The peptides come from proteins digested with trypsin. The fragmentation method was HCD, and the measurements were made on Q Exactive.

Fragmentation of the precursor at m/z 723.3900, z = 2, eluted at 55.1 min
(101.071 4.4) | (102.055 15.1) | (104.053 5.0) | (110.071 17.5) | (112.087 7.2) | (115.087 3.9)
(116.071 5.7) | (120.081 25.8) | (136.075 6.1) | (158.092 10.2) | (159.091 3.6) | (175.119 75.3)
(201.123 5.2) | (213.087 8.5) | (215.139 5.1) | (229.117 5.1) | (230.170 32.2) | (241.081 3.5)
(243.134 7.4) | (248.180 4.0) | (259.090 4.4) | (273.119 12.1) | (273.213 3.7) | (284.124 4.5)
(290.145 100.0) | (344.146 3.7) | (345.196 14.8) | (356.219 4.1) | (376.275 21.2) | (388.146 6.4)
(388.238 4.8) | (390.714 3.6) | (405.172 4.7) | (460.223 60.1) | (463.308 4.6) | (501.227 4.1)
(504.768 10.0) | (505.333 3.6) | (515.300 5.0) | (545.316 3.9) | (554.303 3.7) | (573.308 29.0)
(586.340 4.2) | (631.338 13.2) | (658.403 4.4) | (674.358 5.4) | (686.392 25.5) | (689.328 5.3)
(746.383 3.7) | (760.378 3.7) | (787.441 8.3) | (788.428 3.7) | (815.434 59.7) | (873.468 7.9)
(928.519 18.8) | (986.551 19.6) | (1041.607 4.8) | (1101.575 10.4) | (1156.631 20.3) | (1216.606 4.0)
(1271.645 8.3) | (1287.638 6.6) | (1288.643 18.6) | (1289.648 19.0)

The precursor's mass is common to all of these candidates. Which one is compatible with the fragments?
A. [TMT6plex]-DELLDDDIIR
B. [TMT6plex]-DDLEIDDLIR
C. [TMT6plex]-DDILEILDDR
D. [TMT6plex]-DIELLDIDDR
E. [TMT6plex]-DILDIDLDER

Option: C; peptide: [TMT6plex]-DDILEILDDR. b and y ions that find a matching peak: 6 for A, 10 for B, 17 for C, 9 for D and 6 for E.

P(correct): 99%
Explained peaks:
- imm. E, 102.055
- imm. R-NH3, 112.087
- y1-NH3, 158.092
- y1, 175.119
- internal-DI-CO, 201.123
- internal-LE-CO, 215.139
- internal-DI, 229.117
- tag ion, 230.170
- internal-LE, 243.134
- y2-NH3, 273.119
- y2, 290.145
- internal-LDD, 344.146
- b1, 345.196
- internal-ILE, 356.219
- y3-NH3, 388.146
- y3, 405.172
- b2, 460.223
- y4-NH3, 501.227
- a3, 545.316
- b3, 573.308
- y5, 631.338
- b4, 686.392
- y6, 760.378
- a5, 787.441
- b5, 815.434
- y7, 873.468
- b6, 928.519
- y8, 986.551
- b7, 1041.607
- y9, 1101.575
- b8, 1156.631
- b9, 1271.645